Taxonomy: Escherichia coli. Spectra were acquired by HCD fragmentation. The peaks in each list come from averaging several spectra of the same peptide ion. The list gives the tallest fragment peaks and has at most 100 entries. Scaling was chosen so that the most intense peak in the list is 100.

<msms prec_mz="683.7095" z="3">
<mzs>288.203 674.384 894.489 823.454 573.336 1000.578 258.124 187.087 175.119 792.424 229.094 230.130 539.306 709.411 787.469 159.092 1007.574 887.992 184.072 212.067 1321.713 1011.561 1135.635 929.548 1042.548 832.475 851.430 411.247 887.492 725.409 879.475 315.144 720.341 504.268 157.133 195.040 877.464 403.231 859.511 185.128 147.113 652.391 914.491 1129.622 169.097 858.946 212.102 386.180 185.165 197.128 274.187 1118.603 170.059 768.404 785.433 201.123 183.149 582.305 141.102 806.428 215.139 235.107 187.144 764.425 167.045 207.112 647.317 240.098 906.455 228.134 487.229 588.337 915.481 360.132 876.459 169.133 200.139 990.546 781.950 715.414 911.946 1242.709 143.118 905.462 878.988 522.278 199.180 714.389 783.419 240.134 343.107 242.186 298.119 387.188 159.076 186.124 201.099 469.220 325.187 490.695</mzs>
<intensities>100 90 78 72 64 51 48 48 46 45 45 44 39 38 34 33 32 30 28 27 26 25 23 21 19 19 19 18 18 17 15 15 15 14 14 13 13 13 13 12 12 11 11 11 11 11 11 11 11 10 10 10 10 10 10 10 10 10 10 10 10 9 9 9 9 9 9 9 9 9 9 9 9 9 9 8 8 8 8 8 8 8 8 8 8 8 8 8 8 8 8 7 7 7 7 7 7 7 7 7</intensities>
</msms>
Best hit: AWQTLKWQIANGIQHVR [0.99]
Explained intensity: 39%
From protein: Cytosine deaminase (codA, P25524)
Organism: Escherichia coli
Order not fixed by the main ion series: A1-W2
What each peak is:
mz,ion
894.489,y8
823.454,y7
258.124,b2
175.119,y1
230.130,a2
539.306,y4
709.411,y6
159.092,W immonium
1007.574,y9
887.992,y15-NH3^2+
1321.713,y11
1135.635,y10
1042.548,b8
832.475,y14^2+
411.247,y3
887.492,y15-H2O^2+
725.409,y12^2+
877.464,y8-NH3
652.391,y5
914.491,b7
386.180,b3
274.187,y2
1118.603,y10-NH3
582.305,b5-H2O
806.428,y7-NH3
487.229,b4
915.481,b7 iso1
990.546,y9-NH3
781.950,y13^2+
522.278,y4-NH3
469.220,b4-H2O